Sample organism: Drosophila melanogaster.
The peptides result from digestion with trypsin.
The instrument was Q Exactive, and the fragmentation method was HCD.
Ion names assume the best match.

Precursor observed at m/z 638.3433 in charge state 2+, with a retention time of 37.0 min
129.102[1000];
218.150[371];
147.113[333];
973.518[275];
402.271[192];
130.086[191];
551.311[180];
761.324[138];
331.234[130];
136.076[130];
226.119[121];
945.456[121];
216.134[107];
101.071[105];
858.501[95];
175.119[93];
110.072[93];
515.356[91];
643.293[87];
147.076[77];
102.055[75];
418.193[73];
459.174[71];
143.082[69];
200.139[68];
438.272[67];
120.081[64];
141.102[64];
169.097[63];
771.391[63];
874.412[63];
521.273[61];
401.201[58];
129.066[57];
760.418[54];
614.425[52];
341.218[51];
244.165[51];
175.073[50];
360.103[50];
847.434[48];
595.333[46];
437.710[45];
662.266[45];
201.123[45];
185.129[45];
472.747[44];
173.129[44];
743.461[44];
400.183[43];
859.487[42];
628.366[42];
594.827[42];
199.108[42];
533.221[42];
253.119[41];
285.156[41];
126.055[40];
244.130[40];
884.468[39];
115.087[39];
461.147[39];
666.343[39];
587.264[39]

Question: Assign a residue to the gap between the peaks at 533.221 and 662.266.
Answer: It works out to 129.045, which fits glutamate (E) (residue mass 129.043).

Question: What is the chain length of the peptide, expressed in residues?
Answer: Residue count: 12.

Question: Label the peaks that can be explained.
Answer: 102.055 immonium E; 129.102 y1-H2O; 130.086 y1-NH3; 147.076 a2; 147.113 y1; 175.073 b2; 185.129 internal IA; 200.139 y2-H2O; 201.123 y2-NH3; 216.134 internal SK; 218.150 y2; 244.130 internal KD; 285.156 b3-H2O; 331.234 y3; 360.103 internal DDE; 400.183 b4-H2O; 402.271 y4; 418.193 b4; 437.710 b8++; 459.174 internal DDEV; 515.356 y5; 533.221 b5; 551.311 y10++; 594.827 y11++; 595.333 y11++ isotope; 614.425 y6; 662.266 b6; 743.461 y7; 761.324 b7; 858.501 y8; 874.412 b8; 945.456 b9; 973.518 y9

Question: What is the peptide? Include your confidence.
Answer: {"SSKDDEVIALAK": "confident"}

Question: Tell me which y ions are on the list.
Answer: y1, y2, y3, y4, y5, y6, y7, y8, y9, y10 and y11.

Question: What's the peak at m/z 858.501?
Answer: m/z 858.501 corresponds to y8, i.e. the last 8 residues (DEVIALAK), charge 1+.